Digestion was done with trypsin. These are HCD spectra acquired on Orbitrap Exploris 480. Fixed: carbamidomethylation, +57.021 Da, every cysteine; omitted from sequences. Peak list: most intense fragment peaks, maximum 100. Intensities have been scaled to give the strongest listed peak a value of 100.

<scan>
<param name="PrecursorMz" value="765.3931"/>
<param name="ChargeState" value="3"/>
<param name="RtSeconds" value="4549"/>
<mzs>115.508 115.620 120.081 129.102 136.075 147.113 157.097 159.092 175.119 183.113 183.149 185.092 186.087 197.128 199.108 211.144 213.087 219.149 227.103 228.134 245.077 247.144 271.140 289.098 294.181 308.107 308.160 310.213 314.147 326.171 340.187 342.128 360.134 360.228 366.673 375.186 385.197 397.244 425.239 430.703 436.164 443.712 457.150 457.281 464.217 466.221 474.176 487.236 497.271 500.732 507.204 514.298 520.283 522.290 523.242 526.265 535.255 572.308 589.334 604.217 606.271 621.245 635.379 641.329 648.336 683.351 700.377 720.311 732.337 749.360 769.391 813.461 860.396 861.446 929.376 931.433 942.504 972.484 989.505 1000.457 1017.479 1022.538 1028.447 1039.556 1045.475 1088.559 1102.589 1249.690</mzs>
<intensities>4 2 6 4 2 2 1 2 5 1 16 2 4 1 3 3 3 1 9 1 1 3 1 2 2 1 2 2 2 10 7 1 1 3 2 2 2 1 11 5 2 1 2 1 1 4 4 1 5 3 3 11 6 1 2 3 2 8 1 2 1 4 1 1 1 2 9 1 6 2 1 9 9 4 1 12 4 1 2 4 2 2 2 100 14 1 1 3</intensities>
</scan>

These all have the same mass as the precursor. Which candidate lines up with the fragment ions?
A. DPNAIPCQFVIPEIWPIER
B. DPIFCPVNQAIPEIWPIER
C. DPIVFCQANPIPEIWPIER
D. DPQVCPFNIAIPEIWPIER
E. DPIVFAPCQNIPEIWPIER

Result: C, DPIVFCQANPIPEIWPIER. b and y ions matched to peaks: 8 for A, 9 for B, 16 for C, 8 for D and 11 for E.

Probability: 98%
Fragment matches: 120.08 (F immonium), 159.09 (W immonium), 175.12 (y1), 183.15 (internal-PI-CO), 185.09 (a2), 186.09 (internal-AN), 199.11 (internal-PE-CO), 211.14 (internal-PI), 213.09 (b2), 219.15 (internal-VF-CO), 227.10 (internal-PE), 247.14 (internal-VF), 289.10 (internal-CQ), 308.11 (internal-FC), 308.16 (b3-H2O), 310.21 (internal-PIV), 314.15 (internal-QAN), 326.17 (b3), 340.19 (internal-IPE), 360.13 (internal-CQA), 360.23 (internal-IVF), 397.24 (a4), 425.24 (b4), 436.16 (internal-FCQ), 457.28 (internal-PIVF), 474.18 (internal-CQAN), 497.27 (y4-NH3), 507.20 (internal-FCQA), 514.30 (y4), 520.28 (y8(2+)), 526.27 (internal-PEIW), 572.31 (b5), 683.35 (y5-NH3), 700.38 (y5), 732.34 (b6), 813.46 (y6), 860.40 (b7), 931.43 (b8), 942.50 (y7), 1017.48 (a9), 1022.54 (y8-NH3), 1028.45 (b9-NH3), 1039.56 (y8), 1045.48 (b9), 1249.69 (y10)